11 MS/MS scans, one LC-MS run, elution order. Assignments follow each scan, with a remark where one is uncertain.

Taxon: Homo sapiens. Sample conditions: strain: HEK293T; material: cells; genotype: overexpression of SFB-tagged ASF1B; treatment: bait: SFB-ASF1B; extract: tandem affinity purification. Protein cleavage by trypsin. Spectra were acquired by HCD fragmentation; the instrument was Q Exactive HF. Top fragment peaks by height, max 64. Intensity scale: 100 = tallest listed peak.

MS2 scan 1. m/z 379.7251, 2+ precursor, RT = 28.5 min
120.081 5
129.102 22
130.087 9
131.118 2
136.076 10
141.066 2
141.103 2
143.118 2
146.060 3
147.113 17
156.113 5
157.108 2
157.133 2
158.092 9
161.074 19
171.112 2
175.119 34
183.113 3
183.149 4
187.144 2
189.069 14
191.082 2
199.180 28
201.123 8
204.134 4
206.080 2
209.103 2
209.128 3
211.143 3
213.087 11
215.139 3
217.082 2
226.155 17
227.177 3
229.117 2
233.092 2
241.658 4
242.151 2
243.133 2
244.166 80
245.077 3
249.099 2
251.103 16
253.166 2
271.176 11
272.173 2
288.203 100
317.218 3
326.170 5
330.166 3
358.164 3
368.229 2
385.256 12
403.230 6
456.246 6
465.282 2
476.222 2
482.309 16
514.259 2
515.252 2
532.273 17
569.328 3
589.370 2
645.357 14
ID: unknown

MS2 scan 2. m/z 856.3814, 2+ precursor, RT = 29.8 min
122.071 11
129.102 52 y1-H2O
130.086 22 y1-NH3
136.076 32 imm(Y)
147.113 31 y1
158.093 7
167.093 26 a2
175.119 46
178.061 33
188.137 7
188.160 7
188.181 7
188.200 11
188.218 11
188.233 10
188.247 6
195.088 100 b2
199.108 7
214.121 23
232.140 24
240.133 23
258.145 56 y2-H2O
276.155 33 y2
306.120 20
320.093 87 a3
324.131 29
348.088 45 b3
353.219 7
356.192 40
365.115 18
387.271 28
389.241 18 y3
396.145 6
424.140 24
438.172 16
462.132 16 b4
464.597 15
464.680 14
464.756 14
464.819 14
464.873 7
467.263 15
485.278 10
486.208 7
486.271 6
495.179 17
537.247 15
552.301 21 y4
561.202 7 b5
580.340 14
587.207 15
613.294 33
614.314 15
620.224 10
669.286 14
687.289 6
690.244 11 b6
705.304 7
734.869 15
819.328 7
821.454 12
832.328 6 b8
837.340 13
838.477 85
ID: GHENVEAAQAEYIEK + an aluminium ion in place of three protons (+23.958 Da) (site open) (good, 90%)

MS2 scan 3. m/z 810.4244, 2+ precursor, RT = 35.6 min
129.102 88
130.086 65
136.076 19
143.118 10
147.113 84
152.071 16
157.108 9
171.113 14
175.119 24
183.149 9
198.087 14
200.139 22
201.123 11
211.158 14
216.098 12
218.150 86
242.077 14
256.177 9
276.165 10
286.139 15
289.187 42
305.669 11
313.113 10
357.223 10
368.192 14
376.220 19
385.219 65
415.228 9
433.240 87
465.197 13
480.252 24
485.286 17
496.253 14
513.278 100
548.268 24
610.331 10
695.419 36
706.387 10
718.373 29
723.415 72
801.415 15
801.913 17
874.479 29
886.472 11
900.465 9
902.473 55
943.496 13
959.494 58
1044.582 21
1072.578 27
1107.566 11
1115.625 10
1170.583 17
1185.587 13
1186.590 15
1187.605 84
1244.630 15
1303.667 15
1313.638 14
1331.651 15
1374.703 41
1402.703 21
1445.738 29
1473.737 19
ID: no reliable match

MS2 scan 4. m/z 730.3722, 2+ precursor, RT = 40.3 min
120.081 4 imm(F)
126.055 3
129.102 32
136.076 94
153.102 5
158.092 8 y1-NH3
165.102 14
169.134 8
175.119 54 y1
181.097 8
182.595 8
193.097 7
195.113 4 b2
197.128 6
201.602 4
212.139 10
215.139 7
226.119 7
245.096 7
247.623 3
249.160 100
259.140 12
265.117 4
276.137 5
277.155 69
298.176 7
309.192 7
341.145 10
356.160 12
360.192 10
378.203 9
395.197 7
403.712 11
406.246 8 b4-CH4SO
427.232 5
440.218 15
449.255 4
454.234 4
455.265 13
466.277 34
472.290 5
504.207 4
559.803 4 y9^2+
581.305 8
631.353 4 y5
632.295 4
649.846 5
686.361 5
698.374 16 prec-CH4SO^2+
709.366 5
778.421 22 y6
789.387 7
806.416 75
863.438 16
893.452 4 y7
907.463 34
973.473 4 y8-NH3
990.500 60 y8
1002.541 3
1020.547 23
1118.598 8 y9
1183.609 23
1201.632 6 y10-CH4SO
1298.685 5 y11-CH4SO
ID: PPM(+15.99)KPDFSQLQR (firm, 99%)

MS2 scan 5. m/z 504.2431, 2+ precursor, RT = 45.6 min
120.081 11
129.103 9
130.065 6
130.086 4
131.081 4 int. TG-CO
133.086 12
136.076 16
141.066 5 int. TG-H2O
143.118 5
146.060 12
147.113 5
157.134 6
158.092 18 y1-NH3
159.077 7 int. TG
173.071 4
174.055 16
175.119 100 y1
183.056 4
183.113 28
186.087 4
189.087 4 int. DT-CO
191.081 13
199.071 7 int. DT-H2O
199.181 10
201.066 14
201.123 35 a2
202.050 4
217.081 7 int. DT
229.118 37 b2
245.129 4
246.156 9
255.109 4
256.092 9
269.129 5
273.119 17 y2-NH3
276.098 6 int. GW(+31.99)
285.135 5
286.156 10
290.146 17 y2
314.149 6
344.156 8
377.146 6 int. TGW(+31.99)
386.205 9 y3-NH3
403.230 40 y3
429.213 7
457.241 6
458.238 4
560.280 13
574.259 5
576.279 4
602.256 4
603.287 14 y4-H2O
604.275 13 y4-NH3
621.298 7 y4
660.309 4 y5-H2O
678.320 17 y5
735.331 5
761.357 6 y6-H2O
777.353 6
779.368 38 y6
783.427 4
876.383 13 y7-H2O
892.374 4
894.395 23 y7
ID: IDTGW(+31.99)LDR (good, 90%)

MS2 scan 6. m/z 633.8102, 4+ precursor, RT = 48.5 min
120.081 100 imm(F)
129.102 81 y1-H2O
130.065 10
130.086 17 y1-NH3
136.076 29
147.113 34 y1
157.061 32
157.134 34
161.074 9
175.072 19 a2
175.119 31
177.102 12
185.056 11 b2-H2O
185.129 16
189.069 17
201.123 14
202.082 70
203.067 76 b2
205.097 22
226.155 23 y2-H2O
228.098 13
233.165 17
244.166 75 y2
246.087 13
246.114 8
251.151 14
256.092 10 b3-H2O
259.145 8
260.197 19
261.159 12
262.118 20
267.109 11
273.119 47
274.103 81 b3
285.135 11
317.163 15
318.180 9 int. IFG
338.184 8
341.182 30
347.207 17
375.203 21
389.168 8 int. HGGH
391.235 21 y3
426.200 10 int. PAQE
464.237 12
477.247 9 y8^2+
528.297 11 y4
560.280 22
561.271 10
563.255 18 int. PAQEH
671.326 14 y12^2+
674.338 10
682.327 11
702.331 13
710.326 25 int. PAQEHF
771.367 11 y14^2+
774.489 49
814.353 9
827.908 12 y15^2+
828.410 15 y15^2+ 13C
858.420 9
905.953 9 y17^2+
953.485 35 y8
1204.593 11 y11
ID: SN(+0.98)AIFGMGVLAEHGGHPAQEHFPK (tentative, 50%); or SNAIFGMGVLAEHGGHPAQEHFPK at M+1 (tentative, 40%)
The 1 Da shift has two readings: isotope or deamidation.

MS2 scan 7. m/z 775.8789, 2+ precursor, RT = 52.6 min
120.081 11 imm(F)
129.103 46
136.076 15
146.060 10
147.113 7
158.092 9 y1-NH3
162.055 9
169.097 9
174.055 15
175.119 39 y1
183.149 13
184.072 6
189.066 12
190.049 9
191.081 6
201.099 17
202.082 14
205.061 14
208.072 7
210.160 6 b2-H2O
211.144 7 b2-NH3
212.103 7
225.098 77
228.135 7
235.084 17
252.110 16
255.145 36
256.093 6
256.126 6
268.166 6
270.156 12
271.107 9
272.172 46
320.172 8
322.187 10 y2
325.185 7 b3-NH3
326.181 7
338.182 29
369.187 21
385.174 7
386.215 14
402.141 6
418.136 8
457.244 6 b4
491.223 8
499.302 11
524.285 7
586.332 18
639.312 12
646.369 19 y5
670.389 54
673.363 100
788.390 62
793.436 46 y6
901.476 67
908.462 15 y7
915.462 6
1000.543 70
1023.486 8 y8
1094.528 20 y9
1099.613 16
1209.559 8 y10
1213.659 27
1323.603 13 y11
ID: KVNN(+0.98)ADDFPNLFR (firm, 98%)

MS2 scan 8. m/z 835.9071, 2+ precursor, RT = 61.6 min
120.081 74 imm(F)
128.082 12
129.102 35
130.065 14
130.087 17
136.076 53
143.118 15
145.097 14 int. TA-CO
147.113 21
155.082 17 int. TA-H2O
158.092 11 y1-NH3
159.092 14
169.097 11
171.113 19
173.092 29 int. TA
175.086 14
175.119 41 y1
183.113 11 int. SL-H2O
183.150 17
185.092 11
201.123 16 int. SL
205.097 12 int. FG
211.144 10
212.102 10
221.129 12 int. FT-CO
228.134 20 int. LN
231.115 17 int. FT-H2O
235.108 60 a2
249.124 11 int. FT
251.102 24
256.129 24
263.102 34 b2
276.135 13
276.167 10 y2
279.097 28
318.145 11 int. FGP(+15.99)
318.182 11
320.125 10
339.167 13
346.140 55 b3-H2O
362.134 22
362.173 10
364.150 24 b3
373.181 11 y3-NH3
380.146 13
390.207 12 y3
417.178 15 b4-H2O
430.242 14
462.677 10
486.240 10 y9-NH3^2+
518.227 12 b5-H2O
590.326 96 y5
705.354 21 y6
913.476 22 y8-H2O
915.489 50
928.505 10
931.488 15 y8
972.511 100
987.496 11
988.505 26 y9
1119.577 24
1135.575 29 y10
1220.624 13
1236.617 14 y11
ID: DFTATFGP(+15.99)LDSLNTR (tentative, 45%)

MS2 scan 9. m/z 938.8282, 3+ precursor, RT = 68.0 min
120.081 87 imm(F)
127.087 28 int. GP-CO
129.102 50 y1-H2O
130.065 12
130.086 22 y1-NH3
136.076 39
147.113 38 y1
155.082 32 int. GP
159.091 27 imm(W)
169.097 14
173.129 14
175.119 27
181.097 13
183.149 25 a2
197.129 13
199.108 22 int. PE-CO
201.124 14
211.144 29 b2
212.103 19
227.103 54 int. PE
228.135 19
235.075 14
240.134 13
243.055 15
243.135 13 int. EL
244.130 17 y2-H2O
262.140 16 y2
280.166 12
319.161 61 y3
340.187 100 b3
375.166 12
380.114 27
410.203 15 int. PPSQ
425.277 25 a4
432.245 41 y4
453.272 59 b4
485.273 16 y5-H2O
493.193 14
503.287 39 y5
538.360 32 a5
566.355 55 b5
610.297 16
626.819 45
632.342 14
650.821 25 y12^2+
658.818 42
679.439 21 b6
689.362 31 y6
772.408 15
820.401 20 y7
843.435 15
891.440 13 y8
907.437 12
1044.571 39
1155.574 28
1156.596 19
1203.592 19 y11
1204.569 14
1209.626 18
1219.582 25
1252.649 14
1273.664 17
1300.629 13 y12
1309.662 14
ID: LPELLLKNGIAFM(+15.99)GPPSQAMWALGDK at M+1 (good, 85%); or LPELLLKN(+0.98)GIAFMGPPSQAM(+15.99)WALGDK (speculative, 5%); or LPELLLKNGIAFMGPP(+15.99)SQAMWALGDK at M+1 (speculative, 5%)

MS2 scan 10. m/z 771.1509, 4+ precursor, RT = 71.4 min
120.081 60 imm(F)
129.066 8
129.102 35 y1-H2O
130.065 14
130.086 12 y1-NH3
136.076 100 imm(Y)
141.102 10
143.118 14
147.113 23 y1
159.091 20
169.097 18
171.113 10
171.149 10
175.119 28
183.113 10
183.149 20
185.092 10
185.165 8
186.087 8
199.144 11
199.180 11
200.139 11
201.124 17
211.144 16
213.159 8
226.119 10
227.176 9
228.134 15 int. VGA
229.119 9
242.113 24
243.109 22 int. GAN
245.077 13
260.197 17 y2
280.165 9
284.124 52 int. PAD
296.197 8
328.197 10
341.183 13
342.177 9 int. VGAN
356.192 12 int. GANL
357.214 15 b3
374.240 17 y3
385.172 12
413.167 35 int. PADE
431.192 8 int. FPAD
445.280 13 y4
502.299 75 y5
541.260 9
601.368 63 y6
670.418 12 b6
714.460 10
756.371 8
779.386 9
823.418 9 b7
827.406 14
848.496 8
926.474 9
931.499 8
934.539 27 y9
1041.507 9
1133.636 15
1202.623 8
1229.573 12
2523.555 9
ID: KLDVTIEPSEEPLFPADELYGIVGANLK with an aluminium ion in place of three protons (+23.958 Da); the site is not settled (tentative, 40%)

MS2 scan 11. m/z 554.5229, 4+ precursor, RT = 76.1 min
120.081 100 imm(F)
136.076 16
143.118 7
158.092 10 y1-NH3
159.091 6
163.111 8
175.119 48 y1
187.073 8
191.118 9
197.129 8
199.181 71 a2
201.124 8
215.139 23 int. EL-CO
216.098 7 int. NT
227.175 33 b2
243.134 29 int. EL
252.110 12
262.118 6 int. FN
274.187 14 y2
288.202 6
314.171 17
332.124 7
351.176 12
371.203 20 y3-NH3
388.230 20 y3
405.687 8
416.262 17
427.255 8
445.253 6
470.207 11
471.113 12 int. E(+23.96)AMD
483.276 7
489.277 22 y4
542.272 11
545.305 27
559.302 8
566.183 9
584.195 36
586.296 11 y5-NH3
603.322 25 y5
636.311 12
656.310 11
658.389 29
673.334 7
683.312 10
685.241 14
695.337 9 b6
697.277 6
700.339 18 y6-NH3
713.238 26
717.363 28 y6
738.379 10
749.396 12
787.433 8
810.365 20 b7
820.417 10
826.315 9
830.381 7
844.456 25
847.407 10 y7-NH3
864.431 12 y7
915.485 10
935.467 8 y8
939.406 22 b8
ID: LLLEAMDELEVAFNNTNVR with an aluminium ion in place of three protons (+23.958 Da); the site is not settled (good, 90%)